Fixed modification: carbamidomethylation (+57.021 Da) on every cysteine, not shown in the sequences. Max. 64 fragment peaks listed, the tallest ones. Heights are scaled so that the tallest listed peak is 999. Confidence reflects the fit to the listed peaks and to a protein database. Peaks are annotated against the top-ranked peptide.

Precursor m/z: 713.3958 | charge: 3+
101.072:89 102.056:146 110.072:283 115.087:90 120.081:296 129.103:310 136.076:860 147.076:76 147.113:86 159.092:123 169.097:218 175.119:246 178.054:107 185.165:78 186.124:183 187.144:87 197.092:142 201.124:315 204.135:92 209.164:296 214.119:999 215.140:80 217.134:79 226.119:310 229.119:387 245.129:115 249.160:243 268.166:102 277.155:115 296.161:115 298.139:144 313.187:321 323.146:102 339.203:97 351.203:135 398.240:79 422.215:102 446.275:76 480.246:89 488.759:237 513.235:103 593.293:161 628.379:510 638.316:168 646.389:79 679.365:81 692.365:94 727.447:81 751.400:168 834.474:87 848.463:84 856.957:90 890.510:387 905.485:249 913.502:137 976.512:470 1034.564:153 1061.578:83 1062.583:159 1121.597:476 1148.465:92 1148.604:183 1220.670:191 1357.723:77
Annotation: 175.119 = y1+ +R; 446.275 = y4+ +TAV; 646.389 = y6+ +TV; 890.510 = y8+ +PF; 1034.564 = y10+ +GS; 1121.597 = y11+ +S; 1220.670 = y12+ +V; 1357.723 = y13+ +H; 679.365 = y13++; 856.957 = y17++; 913.502 = y18++ +L; 214.119 = b2+ +VN; 313.187 = b3+ +V; 628.379 = y6-H2O+; 197.092 = b2-NH3+; 296.161 = b3-NH3+; 186.124 = a2+; 323.146 = int. GQH; 398.240 = int. NVLA; 422.215 = int. VGQH; 101.072 = imm Q; 110.072 = imm H; 120.081 = imm F
Hits: {"VNVLAVGQHVSGSPFTVTAVR": "99%"}
Modified residues: none | Molecular formula: C95H156N28O28 | Error: +0.6 ppm | Matched intensity: 42% | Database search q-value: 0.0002 | Residues the ladder does not order: V1-N2, A5-Q8, G12-S13, P14-F15, T16-V17, T18-V20
Probably co-isolated: VELKPPTPAEVPQISAEFGK, 3+, precursor 713.06. Ions: 147.113 = y1+; 204.135 = y2+; 229.119 = b2+; 351.203 = y3+; 480.246 = y4+; 638.316 = y6+; 751.400 = y7+; 976.512 = y9+; 1062.583 = b10+

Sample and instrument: The sample under study is from Macrostomum lignano. Experimental condition: strain: DV1; material: tail tissue; extract: deglycosylated. The protease here was trypsin. Which instrument and fragmentation? Q Exactive and HCD.